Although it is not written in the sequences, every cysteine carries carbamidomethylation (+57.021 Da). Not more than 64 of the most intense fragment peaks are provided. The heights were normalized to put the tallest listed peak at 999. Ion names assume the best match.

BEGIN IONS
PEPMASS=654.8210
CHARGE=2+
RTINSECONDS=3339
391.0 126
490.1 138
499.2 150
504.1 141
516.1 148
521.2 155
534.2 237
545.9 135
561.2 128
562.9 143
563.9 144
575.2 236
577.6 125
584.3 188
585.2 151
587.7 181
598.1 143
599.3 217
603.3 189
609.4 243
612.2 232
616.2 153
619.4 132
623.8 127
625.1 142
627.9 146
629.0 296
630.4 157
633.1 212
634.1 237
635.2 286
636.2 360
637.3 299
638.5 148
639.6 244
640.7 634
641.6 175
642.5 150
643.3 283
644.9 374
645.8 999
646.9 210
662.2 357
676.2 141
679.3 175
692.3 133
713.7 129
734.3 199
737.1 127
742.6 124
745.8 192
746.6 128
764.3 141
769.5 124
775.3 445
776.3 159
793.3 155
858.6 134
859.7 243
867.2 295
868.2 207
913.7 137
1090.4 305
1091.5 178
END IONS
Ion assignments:
  504.1 y4
  575.2 y5
  662.2 y6
  775.3 y7
  1090.4 y10
  545.9 y10++
  534.2 b5
  516.1 b5-H2O
  645.8 precursor-H2O++
  776.3 y7 13C
  1091.5 y10 13C
Best hit: SMTDVLSAEDIK (0.90)
Modified residues: none; Formula: C54H93N13O22S; Theoretical neutral mass: 1307.6279 Da; Observed mass: 1307.627 Da

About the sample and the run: Digestion: trypsin. Fragmentation used: CID. Fragments were measured at unit resolution, so match them within 0.5 m/z.